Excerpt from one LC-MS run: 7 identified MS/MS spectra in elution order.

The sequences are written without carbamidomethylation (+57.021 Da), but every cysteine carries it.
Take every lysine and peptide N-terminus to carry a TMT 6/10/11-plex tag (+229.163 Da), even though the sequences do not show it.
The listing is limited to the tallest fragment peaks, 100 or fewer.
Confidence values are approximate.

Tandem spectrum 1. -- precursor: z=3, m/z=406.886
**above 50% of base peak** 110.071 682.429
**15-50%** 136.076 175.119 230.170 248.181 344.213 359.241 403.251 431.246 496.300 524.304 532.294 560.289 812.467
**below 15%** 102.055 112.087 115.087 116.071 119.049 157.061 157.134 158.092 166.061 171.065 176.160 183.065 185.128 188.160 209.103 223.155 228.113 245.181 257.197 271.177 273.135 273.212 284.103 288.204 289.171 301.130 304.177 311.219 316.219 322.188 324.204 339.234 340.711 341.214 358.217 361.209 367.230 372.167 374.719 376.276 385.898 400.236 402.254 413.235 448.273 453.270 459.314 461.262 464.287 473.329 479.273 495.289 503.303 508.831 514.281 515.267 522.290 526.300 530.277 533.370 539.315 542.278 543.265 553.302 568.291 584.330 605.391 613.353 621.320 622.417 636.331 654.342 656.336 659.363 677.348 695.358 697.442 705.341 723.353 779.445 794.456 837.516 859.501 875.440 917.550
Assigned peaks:
110.071: immonium H
560.289: b(3)
496.300: y(4)
359.241: y(3)
136.076: immonium Y
431.246: b(2)
175.119: y(1)
532.294: a(3)
230.170: cleaved tag
344.213: b(1)
403.251: a(2)
695.358: a(4)
723.353: b(4)
209.103: internal HA
288.204: y(2)
157.134: internal AL-CO
158.092: y(1)-NH3
659.363: y(5)
102.055: immonium E
413.235: b(2)-H2O
301.130: internal YH
316.219: a(1)
479.273: y(4)-NH3
271.177: y(2)-NH3
542.278: b(3)-H2O
185.128: internal AL
372.167: internal YHA
875.440: y(7)
273.135: internal YH-CO
112.087: immonium R-NH3
322.188: internal HAL
543.265: b(3)-NH3
705.341: b(4)-H2O
Match: NSEYHALR [99%]
Share of listed intensity explained: 56% | Cleavages seen: 7 of 7 | Measured neutral mass: 1217.636 Da

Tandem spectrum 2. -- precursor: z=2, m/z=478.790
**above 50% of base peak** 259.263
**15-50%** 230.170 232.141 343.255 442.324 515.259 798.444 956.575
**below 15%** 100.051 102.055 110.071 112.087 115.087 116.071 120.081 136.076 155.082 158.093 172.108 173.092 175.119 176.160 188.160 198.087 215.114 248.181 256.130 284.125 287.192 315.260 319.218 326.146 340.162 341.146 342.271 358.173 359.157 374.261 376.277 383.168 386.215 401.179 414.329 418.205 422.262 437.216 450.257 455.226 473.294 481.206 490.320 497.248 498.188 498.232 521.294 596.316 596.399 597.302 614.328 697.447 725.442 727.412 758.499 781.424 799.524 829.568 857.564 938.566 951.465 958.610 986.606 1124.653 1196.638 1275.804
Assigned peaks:
956.575: precursor
230.170: cleaved tag
442.324: b(2)
343.255: b(1)
515.259: y(5)
232.141: y(2)
498.232: y(5)-NH3
315.260: a(1)
175.119: y(1)
614.328: y(6)
596.399: b(4)
284.125: internal PGE
725.442: b(5)
158.093: y(1)-NH3
414.329: a(2)
697.447: a(5)
215.114: y(2)-NH3
341.146: internal PGEG
112.087: immonium R-NH3
597.302: y(6)-NH3
418.205: y(4)
102.055: immonium E
401.179: y(4)-NH3
497.248: y(5)-H2O
596.316: y(6)-H2O
Match: LVPGEGR [99%]
Share of listed intensity explained: 48% | Cleavages seen: 6 of 6 | Measured neutral mass: 955.565 Da

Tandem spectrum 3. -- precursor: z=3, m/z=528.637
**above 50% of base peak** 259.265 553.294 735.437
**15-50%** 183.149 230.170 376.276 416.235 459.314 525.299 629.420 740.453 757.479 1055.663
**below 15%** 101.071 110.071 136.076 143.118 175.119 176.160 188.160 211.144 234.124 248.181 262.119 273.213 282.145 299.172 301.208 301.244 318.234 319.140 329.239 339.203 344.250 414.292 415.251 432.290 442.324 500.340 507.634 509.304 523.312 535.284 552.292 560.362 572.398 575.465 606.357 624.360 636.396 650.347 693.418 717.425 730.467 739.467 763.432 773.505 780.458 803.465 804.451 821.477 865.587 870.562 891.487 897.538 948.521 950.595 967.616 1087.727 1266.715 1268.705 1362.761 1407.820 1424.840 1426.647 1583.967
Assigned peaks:
553.294: b(3)
735.437: a(5)
416.235: b(2)
525.299: a(3)
629.420: y(4)-CH4SO
757.479: y(5)-CH4SO
230.170: cleaved tag
183.149: internal PI-CO
459.314: y(2)-CH4SO
376.276: y(1)
650.347: b(4)
763.432: b(5)
693.418: y(4)
523.312: y(2)
572.398: y(3)-CH4SO
110.071: immonium H
948.521: b(7)
821.477: y(5)
891.487: b(6)
870.562: y(6)-CH4SO
535.284: b(3)-H2O
301.208: b(1)
804.451: y(5)-NH3
211.144: internal PI
273.213: a(1)
339.203: internal PIQ
967.616: y(7)-CH4SO
101.071: immonium Q
636.396: y(3)
299.172: internal IQG
Match: ADHPIQGLM[+15.9949]K [99%]
Share of listed intensity explained: 71% | Cleavages seen: 9 of 9 | Measured neutral mass: 1582.889 Da

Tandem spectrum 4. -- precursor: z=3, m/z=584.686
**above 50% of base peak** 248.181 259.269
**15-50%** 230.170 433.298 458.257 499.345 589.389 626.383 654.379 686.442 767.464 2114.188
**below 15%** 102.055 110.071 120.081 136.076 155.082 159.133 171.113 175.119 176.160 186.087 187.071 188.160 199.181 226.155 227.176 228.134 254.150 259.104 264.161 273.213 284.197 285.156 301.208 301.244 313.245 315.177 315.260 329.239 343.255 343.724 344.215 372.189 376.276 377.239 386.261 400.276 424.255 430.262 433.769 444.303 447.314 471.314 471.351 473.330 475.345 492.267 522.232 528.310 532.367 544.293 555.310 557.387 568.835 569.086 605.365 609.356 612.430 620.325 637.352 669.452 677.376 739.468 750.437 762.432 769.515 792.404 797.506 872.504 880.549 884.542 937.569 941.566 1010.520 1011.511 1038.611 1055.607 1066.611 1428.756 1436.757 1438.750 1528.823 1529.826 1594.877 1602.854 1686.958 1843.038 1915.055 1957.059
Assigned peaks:
654.379: b(4)
458.257: b(2)
767.464: b(5)
230.170: cleaved tag
686.442: y(5)
433.298: y(2)
589.389: y(4)
626.383: a(4)
376.276: y(1)
555.310: b(3)
532.367: y(3)
343.724: y(5)++
739.468: a(5)
937.569: b(7)
880.549: b(6)
1066.611: b(8)
872.504: y(7)
344.215: b(1)
430.262: a(2)
1038.611: a(8)
102.055: immonium E
254.150: internal PGV
637.352: b(4)-NH3
750.437: b(5)-NH3
284.197: internal LIG
424.255: internal NPVL
Match: NNPVLIGEPGVGK [99%]
Share of listed intensity explained: 46% | Cleavages seen: 12 of 12 | Measured neutral mass: 1751.036 Da

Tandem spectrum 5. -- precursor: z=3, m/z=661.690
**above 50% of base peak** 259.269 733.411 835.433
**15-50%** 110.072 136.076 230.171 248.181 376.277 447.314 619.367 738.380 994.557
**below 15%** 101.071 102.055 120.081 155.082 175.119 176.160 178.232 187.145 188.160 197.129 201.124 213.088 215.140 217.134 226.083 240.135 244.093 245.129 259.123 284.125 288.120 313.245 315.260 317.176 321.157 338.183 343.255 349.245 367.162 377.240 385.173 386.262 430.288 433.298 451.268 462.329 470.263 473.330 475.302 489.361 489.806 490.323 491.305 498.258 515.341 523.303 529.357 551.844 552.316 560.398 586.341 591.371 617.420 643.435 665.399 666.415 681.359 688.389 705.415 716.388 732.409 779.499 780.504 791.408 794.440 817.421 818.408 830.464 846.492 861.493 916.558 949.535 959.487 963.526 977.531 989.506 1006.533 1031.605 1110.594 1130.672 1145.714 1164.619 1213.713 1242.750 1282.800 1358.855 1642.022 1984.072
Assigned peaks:
230.171: cleaved tag
136.076: immonium Y
110.072: immonium H
120.081: immonium F
175.119: y(1)
552.316: y(4)
794.440: y(6)
102.055: immonium E
451.268: y(3)
665.399: y(5)
515.341: b(3)
Match: ALTFFNEHELTYLR [85%]; else ALTFFNEHELTLYR [5%]
Two adjacent residues could be the other way round.
Share of listed intensity explained: 15% | Cleavages seen: 6 of 13 | Measured neutral mass: 1982.048 Da

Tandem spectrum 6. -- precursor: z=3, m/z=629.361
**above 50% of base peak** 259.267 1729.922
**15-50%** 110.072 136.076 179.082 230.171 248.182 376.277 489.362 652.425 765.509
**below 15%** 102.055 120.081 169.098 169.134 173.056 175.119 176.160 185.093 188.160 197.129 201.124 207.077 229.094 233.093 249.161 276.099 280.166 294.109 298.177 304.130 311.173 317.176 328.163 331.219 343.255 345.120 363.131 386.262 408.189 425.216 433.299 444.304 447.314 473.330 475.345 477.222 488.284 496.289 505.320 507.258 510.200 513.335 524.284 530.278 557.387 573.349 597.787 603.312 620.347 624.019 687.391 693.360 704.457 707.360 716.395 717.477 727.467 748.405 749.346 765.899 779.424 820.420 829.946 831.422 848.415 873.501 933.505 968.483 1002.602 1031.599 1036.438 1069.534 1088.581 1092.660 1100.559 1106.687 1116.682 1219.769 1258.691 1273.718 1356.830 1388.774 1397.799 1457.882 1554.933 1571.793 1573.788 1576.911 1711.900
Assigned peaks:
230.171: cleaved tag
110.072: immonium H
120.081: immonium F
704.457: b(4)
557.387: b(3)
831.422: y(7)
444.304: b(2)
716.395: y(6)
175.119: y(1)
331.219: b(1)
488.284: y(4)
102.055: immonium E
1069.534: y(9)
968.483: y(8)
603.312: y(5)
Match: TIIFITHDLDEALR [90%]
Share of listed intensity explained: 18% | Cleavages seen: 11 of 13 | Measured neutral mass: 1885.061 Da

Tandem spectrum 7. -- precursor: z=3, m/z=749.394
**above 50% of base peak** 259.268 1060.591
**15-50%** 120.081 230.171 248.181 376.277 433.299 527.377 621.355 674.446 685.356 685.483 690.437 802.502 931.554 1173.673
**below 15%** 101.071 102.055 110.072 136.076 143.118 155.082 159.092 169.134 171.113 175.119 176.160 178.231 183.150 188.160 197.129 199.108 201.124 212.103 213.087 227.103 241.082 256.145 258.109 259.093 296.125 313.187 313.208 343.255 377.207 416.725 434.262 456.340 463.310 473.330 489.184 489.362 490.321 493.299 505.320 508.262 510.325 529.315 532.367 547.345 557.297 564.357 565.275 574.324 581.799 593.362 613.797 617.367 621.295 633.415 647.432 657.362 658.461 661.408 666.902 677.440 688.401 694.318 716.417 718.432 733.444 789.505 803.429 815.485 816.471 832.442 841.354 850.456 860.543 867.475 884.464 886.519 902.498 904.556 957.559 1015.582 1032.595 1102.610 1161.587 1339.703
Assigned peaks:
230.171: cleaved tag
120.081: immonium F
136.076: immonium Y
102.055: immonium E
508.262: b(2)
175.119: y(1)
688.401: y(6)
902.498: y(8)
101.071: immonium Q
832.442: b(5)-H2O
803.429: y(7)
850.456: b(5)
1102.610: y(10)
1015.582: y(9)
Match: YDIQTM[+15.9949]FSLVDSIIAER [90%]
Share of listed intensity explained: 13% | Cleavages seen: 8 of 16 | Measured neutral mass: 2245.160 Da

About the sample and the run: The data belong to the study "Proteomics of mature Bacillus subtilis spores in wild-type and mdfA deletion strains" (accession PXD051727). Sample from Bacillus subtilis PY79. Experimental condition: strain: PY79; material: mature spores; extract: high pH reversed-phase peptide fraction; fraction: 5. Protein cleavage by trypsin. Acquisition instrument: Orbitrap Fusion.